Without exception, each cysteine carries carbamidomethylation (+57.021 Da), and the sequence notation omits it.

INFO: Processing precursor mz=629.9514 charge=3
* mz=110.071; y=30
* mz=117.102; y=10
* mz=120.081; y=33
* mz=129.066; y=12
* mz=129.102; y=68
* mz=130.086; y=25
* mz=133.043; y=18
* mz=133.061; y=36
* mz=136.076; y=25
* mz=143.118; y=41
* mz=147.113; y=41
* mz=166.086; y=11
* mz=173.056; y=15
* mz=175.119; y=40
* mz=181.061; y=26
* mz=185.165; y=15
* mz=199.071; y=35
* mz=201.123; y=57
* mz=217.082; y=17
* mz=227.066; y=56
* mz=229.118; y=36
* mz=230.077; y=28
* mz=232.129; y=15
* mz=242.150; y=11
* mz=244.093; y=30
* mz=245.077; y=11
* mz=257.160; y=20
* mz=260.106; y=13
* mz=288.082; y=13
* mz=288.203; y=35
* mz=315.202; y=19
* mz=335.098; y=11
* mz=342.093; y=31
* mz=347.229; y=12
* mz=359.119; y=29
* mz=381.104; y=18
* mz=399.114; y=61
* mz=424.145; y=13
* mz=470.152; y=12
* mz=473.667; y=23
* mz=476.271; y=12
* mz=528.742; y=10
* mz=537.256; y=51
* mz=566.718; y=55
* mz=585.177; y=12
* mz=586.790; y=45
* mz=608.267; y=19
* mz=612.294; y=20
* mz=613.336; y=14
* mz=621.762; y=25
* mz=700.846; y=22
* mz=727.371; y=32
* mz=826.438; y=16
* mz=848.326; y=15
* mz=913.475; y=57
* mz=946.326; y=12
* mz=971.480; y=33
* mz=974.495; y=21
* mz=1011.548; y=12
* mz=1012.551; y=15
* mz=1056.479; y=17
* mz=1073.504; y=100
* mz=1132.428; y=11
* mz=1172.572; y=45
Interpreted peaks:
- 110.07: imm H
- 129.07: int. GA
- 129.10: y1-H2O
- 130.09: y1-NH3
- 133.04: imm C(cam)
- 147.11: y1
- 173.06: int. DG
- 201.12: int. SL
- 217.08: a2
- 227.07: b2-H2O
- 229.12: int. DI
- 244.09: int. DGA
- 245.08: b2
- 260.11: int. VC
- 288.08: int. DDG
- 342.09: b3-H2O
- 347.23: y3
- 359.12: int. DDGA
- 399.11: b4-H2O
- 470.15: b5-H2O
- 476.27: y4
- 528.74: y9-NH3++
- 537.26: y9++
- 585.18: b6-H2O
- 586.79: y10++
- 613.34: y5
- 700.85: y12++
- 727.37: y6
- 826.44: y7
- 913.48: y8
- 1056.48: y9-NH3
- 1073.50: y9
- 1172.57: y10
Likeliest peptide: EDDGADIVCSVNHESLK
Confidence: 99%
Formula: C76H122N22O32S; Monoisotopic mass: 1886.8316 Da; Precursor mass error: +0.4 ppm; Protein: Cell adhesion molecule 3 (CADM3, A0A3Q1M7P7); Protein positions: 238-254; Residues whose order the peaks leave open: E1-D2, D3-A5, D6-I7, S15-L16

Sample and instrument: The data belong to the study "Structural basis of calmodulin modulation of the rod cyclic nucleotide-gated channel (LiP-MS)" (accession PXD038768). Derived from Bos taurus. The sample: material: rod outer segment membranes. Digestion of the proteins employed trypsin. Instrument and fragmentation method: Orbitrap Exploris 480, HCD.